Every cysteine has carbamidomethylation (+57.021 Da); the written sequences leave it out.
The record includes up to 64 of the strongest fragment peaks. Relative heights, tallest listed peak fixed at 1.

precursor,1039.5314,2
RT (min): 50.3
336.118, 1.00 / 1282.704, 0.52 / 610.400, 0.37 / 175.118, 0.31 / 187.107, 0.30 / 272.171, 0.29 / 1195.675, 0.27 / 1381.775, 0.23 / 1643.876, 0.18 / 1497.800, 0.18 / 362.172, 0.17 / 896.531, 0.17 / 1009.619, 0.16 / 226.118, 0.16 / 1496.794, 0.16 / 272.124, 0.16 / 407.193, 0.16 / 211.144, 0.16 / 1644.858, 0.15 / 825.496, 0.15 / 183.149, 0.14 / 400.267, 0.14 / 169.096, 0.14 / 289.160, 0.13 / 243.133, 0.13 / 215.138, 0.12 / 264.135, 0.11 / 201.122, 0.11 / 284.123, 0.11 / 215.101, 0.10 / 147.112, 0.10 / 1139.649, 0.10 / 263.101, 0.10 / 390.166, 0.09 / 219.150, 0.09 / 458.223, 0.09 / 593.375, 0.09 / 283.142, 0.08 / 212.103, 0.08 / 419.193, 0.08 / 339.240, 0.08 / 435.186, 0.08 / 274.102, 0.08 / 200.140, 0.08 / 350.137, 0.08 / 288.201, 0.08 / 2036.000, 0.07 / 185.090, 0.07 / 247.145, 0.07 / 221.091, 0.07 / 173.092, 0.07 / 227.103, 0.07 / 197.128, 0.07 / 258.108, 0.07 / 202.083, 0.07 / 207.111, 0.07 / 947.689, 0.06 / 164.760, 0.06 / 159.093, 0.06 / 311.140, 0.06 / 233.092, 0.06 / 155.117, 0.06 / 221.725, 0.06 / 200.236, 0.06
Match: YGDVFDVSGELASQPIKPR
Estimated probability: 99%
Modified residues: none; Calculated mass: 2077.0480 Da; Explained intensity: 73%; Backbone bonds with an ion: 14 of 18; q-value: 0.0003; Observed mass: 2077.048 Da
Annotated peaks: internal VS-H2O 169.096, y1+ 175.118, internal PI-CO 183.149, internal VS 187.107, internal PI 211.144, internal DV 215.101, internal EL-CO 215.138, internal VF-CO 219.150, b2+ 221.091, internal QP 226.118, internal EL 243.133, internal VF 247.145, internal FD 263.101, internal GDV 272.124, y2+ 272.171, internal SGE 274.102, b3+ 336.118, internal PIK 339.240, internal DVF 362.172, y3+ 400.267, a4+ 407.193, internal GDVF 419.193, b4+ 435.186, y5-NH3+ 593.375, y5+ 610.400, y7+ 825.496, y8+ 896.531, y9+ 1009.619, y11+ 1195.675, y12+ 1282.704, y13+ 1381.775, y14+ 1496.794, y14+ isotope 1497.800, y15+ 1643.876

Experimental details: Proteolytic enzyme: trypsin. Precursors were fragmented using HCD.